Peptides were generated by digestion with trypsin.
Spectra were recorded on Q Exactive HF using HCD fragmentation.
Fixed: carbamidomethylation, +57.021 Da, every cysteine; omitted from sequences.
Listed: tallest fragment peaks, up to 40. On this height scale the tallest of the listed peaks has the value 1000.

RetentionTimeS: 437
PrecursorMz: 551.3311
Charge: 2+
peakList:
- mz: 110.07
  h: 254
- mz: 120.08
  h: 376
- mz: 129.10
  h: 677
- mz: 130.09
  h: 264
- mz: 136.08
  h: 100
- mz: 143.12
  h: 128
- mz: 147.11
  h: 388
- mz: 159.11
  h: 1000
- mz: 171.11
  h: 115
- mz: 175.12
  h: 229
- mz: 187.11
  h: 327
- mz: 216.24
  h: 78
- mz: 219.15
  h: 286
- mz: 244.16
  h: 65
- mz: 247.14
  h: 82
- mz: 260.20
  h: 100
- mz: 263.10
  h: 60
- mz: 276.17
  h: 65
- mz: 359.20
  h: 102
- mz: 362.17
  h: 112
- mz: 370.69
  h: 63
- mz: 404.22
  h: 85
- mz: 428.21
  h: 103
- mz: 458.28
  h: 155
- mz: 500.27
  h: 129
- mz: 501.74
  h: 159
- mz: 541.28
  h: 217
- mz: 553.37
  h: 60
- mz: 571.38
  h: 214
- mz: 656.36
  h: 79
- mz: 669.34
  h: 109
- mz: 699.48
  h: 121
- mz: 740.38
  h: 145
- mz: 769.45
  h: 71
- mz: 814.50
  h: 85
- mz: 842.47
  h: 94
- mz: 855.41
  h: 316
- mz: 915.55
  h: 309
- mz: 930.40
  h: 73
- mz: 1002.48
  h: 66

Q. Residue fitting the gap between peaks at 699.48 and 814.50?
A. The separation is 115.02, consistent with aspartate (D) at residue mass 115.03.

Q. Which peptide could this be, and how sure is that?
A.
- SVTDKPTLIK - 99%

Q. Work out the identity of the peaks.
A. 159.11 = a2 | 129.10 = y1-H2O | 147.11 = y1 | 187.11 = b2 | 915.55 = y8 | 130.09 = y1-NH3 | 571.38 = y5 | 458.28 = y8++ | 699.48 = y6 | 260.20 = y2 | 842.47 = b8 | 814.50 = y7 | 553.37 = y5-H2O

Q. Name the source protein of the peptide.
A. transketolase (LOC100837200, I1H1V5), residues 313 to 322.

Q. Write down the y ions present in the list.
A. y1, y2, y5, y6, y7 and y8.